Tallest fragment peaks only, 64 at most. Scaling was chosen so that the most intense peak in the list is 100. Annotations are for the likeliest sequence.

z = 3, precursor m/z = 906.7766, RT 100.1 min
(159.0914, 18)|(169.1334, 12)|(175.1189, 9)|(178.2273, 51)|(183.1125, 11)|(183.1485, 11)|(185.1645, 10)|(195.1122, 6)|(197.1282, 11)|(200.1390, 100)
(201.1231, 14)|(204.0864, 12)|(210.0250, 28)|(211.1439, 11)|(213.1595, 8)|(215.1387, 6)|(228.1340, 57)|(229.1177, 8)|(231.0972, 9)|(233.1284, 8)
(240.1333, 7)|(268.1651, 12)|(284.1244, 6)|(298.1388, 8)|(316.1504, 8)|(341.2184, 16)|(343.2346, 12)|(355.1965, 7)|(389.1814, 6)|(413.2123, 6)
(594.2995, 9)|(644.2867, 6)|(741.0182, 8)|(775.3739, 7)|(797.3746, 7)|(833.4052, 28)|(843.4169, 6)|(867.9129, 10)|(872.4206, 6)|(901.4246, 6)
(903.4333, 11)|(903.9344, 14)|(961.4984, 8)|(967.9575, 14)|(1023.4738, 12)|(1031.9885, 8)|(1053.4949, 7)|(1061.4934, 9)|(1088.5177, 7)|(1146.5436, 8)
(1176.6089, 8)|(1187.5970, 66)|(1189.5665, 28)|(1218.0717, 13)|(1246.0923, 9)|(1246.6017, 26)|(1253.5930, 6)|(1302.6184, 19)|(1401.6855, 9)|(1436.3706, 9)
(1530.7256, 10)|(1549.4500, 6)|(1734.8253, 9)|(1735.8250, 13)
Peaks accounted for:
* 833.4052 = y(7)
* 961.4984 = y(8)
* 1187.5970 = y(10)
* 594.2995 = y(10)^2
* 1302.6184 = y(11)
* 1401.6855 = y(12)
* 1530.7256 = y(13)
* 1734.8253 = y(15)
* 867.9129 = y(15)^2
* 903.4333 = y(16)^2
* 967.9575 = y(17)^2
* 1031.9885 = y(18)^2
* 1088.5177 = y(19)^2
* 1189.5665 = y(21)^2
* 1246.0923 = y(22)^2
* 228.1340 = b(2)
* 341.2184 = b(3)
* 1023.4738 = y(18)-17^2
* 200.1390 = a(2)
* 183.1125 = internal-IS-18
* 201.1231 = internal-IS
* 229.1177 = internal-DL
* 298.1388 = internal-ISD-18
* 316.1504 = internal-ISD
* 355.1965 = internal-PEK
* 903.9344 = y(16)^2 13C
* 1735.8250 = y(15) 13C
Likeliest peptide: NIISDLQEAGFEVDPEKPEESLMK
Chance of being right: 99%
Chemical formula: C118H188N28O43S | Monoisotopic mass: 2717.3106 Da | Bond coverage: 13 of 23 | Precursor neutral mass: 2717.308 Da

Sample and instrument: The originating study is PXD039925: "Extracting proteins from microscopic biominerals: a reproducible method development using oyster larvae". Derived from Magallana hongkongensis. Method development for extracting proteins from microscopic biominerals, using the larval shells of the Hong Kong oyster. Shell proteins were extracted and analysed by bottom-up proteomics to establish a reproducible workflow. The sample: material: larval shell; time: larva. The protease used was trypsin. Acquisition details: instrument Orbitrap Fusion Lumos, fragmentation HCD.